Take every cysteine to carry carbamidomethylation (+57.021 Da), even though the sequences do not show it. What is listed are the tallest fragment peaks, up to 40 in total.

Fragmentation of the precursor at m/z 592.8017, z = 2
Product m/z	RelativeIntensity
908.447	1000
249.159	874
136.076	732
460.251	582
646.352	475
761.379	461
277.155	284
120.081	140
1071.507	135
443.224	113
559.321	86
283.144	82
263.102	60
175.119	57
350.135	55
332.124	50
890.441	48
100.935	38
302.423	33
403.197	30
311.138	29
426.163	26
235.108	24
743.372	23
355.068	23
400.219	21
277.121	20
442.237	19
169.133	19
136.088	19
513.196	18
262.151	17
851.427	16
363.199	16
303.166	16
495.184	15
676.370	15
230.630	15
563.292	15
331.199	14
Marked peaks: immonium F at 120.081, immonium Y at 136.076, y1 at 175.119, int FD-CO at 235.108, a2 at 249.159, y2 at 262.151, int FD at 263.102, b2 at 277.155, int YF-CO at 283.144, int YF at 311.138, int FDS-H2O at 332.124, int FDS at 350.135, y3 at 363.199, int YFD at 426.163, y4-H2O at 442.237, y4-NH3 at 443.224, y4 at 460.251, int YFDS at 513.196, y5 at 559.321, y6 at 646.352, y7-H2O at 743.372, y7 at 761.379, y8-H2O at 890.441, y8 at 908.447, y9 at 1071.507
Rank 1: LYFDSVPTSR
Probability correct: 99%
Mods: none
Theoretical neutral mass: 1183.5873 Da
Matched intensity: 95%
Cleavages seen: 9 of 9
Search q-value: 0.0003
Residues the ladder does not order: none

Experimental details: Organism of origin: Homo sapiens. Recorded for this sample: material: synovial fluid; clinical group: knee osteoarthritis. The proteins underwent trypsin digestion. Data were collected with HCD fragmentation on Q Exactive HF-X.